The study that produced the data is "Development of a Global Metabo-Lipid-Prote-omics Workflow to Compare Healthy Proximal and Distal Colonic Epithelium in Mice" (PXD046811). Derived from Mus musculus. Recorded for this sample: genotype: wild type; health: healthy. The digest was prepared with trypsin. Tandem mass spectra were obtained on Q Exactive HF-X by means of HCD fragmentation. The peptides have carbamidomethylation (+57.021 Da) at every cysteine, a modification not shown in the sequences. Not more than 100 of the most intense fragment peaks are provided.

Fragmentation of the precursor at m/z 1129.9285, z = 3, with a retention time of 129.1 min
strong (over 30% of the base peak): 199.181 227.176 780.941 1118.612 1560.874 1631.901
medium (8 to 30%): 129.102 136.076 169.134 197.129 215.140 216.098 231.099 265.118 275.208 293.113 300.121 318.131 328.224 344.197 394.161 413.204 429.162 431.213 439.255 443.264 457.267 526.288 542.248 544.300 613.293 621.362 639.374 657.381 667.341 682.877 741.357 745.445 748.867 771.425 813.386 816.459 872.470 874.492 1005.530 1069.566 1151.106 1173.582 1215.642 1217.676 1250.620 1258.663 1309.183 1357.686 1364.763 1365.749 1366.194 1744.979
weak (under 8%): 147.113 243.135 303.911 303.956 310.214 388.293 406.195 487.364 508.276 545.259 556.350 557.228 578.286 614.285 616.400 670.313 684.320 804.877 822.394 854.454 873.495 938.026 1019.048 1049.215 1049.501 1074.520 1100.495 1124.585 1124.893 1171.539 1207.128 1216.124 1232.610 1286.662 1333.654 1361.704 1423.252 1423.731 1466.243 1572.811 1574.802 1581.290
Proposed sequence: IITESLNTSQYTYEIAPVFVLMEEEVLKK [99%]
Intensity explained: 77%
Annotation: 147.113 is y1, 275.208 is y2, 388.293 is y3, 487.364 is y4, 616.400 is y5, 745.445 is y6, 874.492 is y7, 1005.530 is y8, 1118.612 is y9, 1217.676 is y10, 1364.763 is y11, 682.877 is y11++, 1560.874 is y13, 780.941 is y13++, 1631.901 is y14, 816.459 is y14++, 1744.979 is y15, 1019.048 is y17++, 1069.566 is y18++, 1151.106 is y19++, 1258.663 is y21++, 1309.183 is y22++, 1366.194 is y23++, 1466.243 is y25++, 1581.290 is y27++, 227.176 is b2, 328.224 is b3, 457.267 is b4, 544.300 is b5, 657.381 is b6, 771.425 is b7, 872.470 is b8, 1250.620 is b11, 129.102 is y1-H2O, 1357.686 is y23-NH3++, 1572.811 is y27-NH3++, 310.214 is b3-H2O, 439.255 is b4-H2O, 526.288 is b5-H2O, 639.374 is b6-H2O, 854.454 is b8-H2O, 1232.610 is b11-H2O, 1333.654 is b12-H2O, 199.181 is a2, 169.134 is int PV-CO, 197.129 is int PV, 215.140 is int IT, 216.098 is int NT, 231.099 is int TE, 243.135 is int EI, 265.118 is int YT, 293.113 is int YE, 300.121 is int TES-H2O, 318.131 is int TES, 344.197 is int PVF, 394.161 is int TYE, 406.195 is int YEI, 431.213 is int ITES, 443.264 is int PVFV, 556.350 is int PVFVL, 557.228 is int YTYE, 136.076 is imm. Y